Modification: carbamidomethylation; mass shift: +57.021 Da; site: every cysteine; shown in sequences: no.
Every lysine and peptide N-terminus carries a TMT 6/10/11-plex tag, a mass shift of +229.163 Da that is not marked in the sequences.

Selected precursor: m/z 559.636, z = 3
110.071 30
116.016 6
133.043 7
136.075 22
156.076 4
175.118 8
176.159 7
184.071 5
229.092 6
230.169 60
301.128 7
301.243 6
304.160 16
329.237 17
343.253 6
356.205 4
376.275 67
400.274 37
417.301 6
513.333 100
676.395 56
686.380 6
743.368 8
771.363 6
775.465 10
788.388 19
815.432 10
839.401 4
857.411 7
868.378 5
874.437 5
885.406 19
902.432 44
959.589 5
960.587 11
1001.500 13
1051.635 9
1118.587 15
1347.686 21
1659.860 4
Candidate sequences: {"VACNNNVYHK": "99%"}
PTMs: only the fixed ones; Theoretical neutral mass: 1675.8870 Da; Share of listed intensity explained: 76%; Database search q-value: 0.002; Species: Nematostella vectensis; Measured neutral mass: 1675.886 Da
Labelled peaks: imm. H = 110.071, imm. C(cam) = 133.043, imm. Y = 136.075, internal NN = 229.092, whole tag = 230.169, internal YH = 301.128, a1 = 301.243, b1 = 329.237, y1 = 376.275, b2 = 400.274, y2 = 513.333, y3 = 676.395, b5-NH3 = 771.363, y4 = 775.465, b5 = 788.388, a6 = 874.437, b6-NH3 = 885.406, b6 = 902.432, b7 = 1001.500

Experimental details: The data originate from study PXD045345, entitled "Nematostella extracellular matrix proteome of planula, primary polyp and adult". The specimen is from Nematostella vectensis. The sample: material: decellularized mesoglea (extracellular matrix). The sample was digested using trypsin. Mass spectrometer used: Q Exactive.